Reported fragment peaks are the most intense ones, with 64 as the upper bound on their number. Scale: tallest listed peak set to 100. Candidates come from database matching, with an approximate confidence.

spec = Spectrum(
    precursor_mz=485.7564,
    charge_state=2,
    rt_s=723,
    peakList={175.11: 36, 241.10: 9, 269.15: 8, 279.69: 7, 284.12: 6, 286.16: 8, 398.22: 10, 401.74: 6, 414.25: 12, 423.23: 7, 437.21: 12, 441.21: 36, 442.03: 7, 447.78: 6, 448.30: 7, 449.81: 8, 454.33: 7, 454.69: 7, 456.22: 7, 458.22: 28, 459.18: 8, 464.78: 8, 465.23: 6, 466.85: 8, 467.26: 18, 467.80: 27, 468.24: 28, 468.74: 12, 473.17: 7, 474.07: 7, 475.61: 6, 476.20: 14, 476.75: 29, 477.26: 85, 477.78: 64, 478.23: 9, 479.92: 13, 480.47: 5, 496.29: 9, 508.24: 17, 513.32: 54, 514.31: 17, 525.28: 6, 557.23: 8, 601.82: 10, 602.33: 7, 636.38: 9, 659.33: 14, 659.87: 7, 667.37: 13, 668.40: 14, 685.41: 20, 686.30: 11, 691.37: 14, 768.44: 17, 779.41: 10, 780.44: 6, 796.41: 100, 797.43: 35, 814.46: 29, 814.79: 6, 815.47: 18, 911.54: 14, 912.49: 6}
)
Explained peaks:
y1 +R: 175.11
y4 +PGE: 458.22
y5 +V: 557.23
y6 +Q: 685.41
y7 +E: 814.46
b2 +RE: 286.16
b3 +Q: 414.25
b4 +V: 513.32
b6 +PG: 667.37
b7 +E: 796.41
y4-NH3: 441.21
y6-NH3: 668.40
b2-NH3: 269.15
b4-NH3: 496.29
b7-NH3: 779.41
a7: 768.44
precursor-H2O 2+: 476.75
y4-NH3 iso1: 442.03
y4 iso1: 459.18
b4 iso1: 514.31
y6 iso1: 686.30
b7-NH3 iso1: 780.44
b7 iso1: 797.43
Best candidate: REQVPGER (0.99)
Theoretical neutral mass: 969.4992 Da
Mass error: -1.0 ppm
Intensity explained: 49%
Bond coverage: 6 of 7
Protein's organism: Bifidobacterium longum
Observed mass: 969.498 Da
Stretches of unproven order: P5-G6

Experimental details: Species listed for the study: Bifidobacterium longum subsp. infantis and Bifidobacterium longum subsp. infantis ATCC 15697 = JCM 1222 = DSM 20088. Recorded for this sample: strain: ATCC 15697 (UMA 272); material: cells; medium: modified MRS with L-cysteine 0.03% only; time: mid-exponential phase. Digestion protease: trypsin. The mass spectrometer was Orbitrap Fusion. Fragment m/z values are accurate only to about 0.5.